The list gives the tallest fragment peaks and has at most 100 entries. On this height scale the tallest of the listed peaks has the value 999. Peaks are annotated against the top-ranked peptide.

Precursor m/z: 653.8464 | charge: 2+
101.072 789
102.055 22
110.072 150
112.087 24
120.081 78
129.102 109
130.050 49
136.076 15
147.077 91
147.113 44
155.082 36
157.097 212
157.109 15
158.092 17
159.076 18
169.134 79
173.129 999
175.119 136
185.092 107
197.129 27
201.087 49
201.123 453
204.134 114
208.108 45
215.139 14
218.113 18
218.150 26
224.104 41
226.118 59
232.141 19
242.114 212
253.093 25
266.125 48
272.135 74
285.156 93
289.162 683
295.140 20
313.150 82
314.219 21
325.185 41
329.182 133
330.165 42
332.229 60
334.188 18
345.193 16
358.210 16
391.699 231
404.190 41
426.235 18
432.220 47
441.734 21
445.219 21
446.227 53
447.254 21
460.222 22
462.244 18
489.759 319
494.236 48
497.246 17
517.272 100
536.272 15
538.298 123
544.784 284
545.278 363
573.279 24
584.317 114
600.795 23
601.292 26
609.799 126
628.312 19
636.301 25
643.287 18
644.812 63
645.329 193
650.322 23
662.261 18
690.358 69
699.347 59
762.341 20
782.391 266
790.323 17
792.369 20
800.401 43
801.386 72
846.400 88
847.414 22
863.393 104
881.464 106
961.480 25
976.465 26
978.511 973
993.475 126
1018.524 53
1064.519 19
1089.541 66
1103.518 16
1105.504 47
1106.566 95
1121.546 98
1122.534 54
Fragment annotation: 173.13 -> a2; 978.51 -> y8; 101.07 -> imm(Q); 289.16 -> y2; 201.12 -> b2; 545.28 -> y9-NH3^2+; 489.76 -> y8^2+; 544.78 -> y9-H2O^2+; 782.39 -> y6; 391.70 -> y6^2+; 645.33 -> y5; 110.07 -> imm(H); 175.12 -> y1; 329.18 -> b3; 881.46 -> y7; 517.27 -> y4; 1106.57 -> y9; 169.13 -> internal-PV-CO; 272.14 -> y2-NH3; 690.36 -> internal-PVHQLD; 1089.54 -> y9-NH3; 226.12 -> internal-QP; 1018.52 -> b9; 494.24 -> internal-HQLD; 266.13 -> internal-HQ; 404.19 -> y3; 325.19 -> internal-QPV; 197.13 -> internal-PV; 961.48 -> y8-NH3; 112.09 -> imm(R-NH3); 462.24 -> internal-QPVH; 334.19 -> internal-PVH; 426.24 -> b4; 158.09 -> y1-NH3; 157.11 -> y1-H2O
Leading candidate: SIQPVHQLDNR
Est. probability: 0.99
Lower-ranked matches: none found
Modified residues: none | Theoretical neutral mass: 1305.6789 Da | Matched intensity: 68% | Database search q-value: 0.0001 | Species: Myxococcus xanthus | Neutral mass: 1305.678 Da | Residues the ladder does not order: S1-I2
Probable second peptide in the scan: TVEITNTDAEGR/2 at m/z 653.32, with 232.14 -> y2; 330.17 -> b3; 432.22 -> y4; 762.34 -> y7; 976.47 -> y9

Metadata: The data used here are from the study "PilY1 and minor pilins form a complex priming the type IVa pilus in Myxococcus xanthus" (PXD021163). The specimen is from Myxococcus xanthus DK 1622. Conditions of this sample: strain: DK1622 derivative. The protein sample was treated with trypsin for digestion. Note that the instrument was Q Exactive.